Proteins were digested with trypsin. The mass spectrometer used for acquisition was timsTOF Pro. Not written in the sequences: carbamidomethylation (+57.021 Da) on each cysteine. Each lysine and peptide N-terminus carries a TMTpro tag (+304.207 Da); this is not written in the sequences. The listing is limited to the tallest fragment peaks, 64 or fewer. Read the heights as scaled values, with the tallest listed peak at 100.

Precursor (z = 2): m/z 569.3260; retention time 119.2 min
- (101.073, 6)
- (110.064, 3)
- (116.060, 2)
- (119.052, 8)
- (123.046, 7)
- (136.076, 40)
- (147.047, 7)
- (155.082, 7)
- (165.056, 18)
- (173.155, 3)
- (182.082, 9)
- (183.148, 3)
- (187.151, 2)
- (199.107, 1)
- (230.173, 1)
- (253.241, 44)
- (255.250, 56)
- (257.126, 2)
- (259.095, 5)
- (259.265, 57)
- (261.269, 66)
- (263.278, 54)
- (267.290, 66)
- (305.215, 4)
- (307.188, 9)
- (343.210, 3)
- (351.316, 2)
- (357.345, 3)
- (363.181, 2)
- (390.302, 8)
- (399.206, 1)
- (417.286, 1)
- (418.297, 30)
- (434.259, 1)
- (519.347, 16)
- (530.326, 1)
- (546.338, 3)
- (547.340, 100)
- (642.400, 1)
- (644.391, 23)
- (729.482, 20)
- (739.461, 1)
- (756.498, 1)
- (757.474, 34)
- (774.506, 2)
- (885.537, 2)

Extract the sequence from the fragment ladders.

From precursor m/z 569.3260 and charge 2+, the neutral mass comes to 1136.637 Da.

b series from the N-terminal end, starting value H+ (1.007):
b1 418.297: +417.290 = L/I with the terminal +304.21
b2 547.340: +129.043 = E
b3 644.391: +97.051 = P
b4 757.474: +113.083 = L/I
b5 885.537: +128.063 = Q
Going from the last b ion to the whole peptide (MH+ minus water): 234.10 = a gap (could be A + Y, or F + S, or H + P, in either order)

Reading, N- to C-terminus: LEPLQ[gap 234.10] (unresolved stretches are given as masses). Read L as L or I.

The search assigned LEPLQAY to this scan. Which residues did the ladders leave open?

AY accounts for the 234.10 gap (calc. 234.100).
Total: 1136.640 Da calculated, 1136.637 Da from the precursor.

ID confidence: 0.98
Peak identities: 182.082 is y_1 | 418.297 is b_1 | 547.340 is b_2 | 644.391 is b_3 | 757.474 is b_4 | 885.537 is b_5 | 739.461 is b_4-H2O | 390.302 is a_1 | 519.347 is a_2 | 729.482 is a_4 | 136.076 is Imm-Y | 305.215 is tag ion